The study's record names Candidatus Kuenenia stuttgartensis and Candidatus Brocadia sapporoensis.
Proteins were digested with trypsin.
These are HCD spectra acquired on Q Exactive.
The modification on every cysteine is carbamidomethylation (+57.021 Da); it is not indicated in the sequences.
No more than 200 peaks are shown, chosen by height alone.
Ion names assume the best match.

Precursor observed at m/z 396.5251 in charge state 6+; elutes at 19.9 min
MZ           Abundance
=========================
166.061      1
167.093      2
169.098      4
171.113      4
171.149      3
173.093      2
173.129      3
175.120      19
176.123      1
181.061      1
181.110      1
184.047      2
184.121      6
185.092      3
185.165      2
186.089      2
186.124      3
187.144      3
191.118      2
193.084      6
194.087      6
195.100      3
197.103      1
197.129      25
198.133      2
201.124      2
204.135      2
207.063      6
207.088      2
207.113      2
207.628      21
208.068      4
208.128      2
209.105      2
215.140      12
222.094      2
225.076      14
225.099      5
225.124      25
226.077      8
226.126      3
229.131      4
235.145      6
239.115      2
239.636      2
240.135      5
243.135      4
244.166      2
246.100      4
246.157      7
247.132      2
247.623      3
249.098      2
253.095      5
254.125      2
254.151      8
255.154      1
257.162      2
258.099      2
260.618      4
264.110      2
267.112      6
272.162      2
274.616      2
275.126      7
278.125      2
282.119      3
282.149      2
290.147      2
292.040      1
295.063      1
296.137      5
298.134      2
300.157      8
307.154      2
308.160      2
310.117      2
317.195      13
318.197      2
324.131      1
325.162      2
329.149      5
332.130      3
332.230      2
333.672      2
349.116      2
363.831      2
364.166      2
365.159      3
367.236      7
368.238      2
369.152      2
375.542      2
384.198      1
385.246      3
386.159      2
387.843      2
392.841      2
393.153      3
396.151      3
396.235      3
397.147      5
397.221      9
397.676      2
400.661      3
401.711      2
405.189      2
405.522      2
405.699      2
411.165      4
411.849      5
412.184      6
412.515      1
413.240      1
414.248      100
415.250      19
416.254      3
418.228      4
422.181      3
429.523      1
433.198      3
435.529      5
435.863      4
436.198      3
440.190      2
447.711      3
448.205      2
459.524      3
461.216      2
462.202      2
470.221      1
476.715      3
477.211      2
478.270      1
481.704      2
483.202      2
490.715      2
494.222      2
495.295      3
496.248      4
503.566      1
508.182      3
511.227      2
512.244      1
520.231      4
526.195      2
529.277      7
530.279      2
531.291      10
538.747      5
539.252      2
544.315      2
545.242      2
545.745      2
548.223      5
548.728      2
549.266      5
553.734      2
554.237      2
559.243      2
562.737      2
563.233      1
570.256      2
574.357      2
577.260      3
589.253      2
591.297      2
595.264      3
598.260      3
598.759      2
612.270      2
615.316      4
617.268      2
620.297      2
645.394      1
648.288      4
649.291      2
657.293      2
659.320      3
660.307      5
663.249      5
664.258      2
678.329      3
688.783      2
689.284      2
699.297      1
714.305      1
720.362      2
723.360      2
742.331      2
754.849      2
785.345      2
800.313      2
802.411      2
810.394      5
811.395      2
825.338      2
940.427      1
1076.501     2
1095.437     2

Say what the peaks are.
175.120 y1 +R, 246.157 y2 +A, 317.195 y3 +A, 414.248 y4 +P, 207.628 y4++, 529.277 y5 +D, 333.672 y6++ +H, 723.360 y7 +G, 810.394 y8 +S, 405.699 y8++, 470.221 y9++ +E, 1076.501 y10 +H, 538.747 y10++, 405.189 y11+++ +H, 754.849 y14++ +SAH, 503.566 y14+++, 243.135 b2 +EL, 300.157 b3 +G, 413.240 b4 +I, 229.131 y2-NH3, 396.235 y4-H2O, 512.244 y5-NH3, 325.162 y6-NH3++, 461.216 y9-H2O++, 225.124 b2-H2O, 282.149 b3-H2O, 215.140 a2, 272.162 a3, 385.246 a4, 169.098 int. PA, 171.113 int. LG, 173.093 int. TA, 181.110 int. AH-CO, 197.103 int. SH-CO, 207.088 int. SH-H2O, 209.105 int. AH, 225.099 int. SH, 239.115 int. HE-CO, 240.135 int. PAA, 247.132 int. HH-CO, 249.098 int. HE-H2O, 253.095 int. HD, 264.110 int. GSH-H2O, 267.112 int. HE, 275.126 int. HH, 278.125 int. HSA-H2O, 282.119 int. GSH, 296.137 int. HSA, 310.117 int. GHD, 369.152 int. GSHS, 397.147 int. SGHD, 411.165 int. HESG, 412.184 int. HHH, 433.198 int. HSAH, 176.123 y1 isotope, 208.128 y4++ isotope, 226.126 b2-H2O isotope, 318.197 y3 isotope, 405.522 y11+++ isotope, 415.250 y4 isotope, 416.254 y4 2nd isotope, 530.279 y5 isotope, 539.252 y10++ isotope, 811.395 y8 isotope

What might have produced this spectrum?
1. ELGITAGSHSAHHHESGHDPAAR, probability 99%

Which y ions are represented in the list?
y1, y2, y3, y4, y5, y6, y7, y8, y9, y10, y11 and y14.

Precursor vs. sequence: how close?
Referenced to the computed m/z of 396.5233, the error is +4.7 ppm.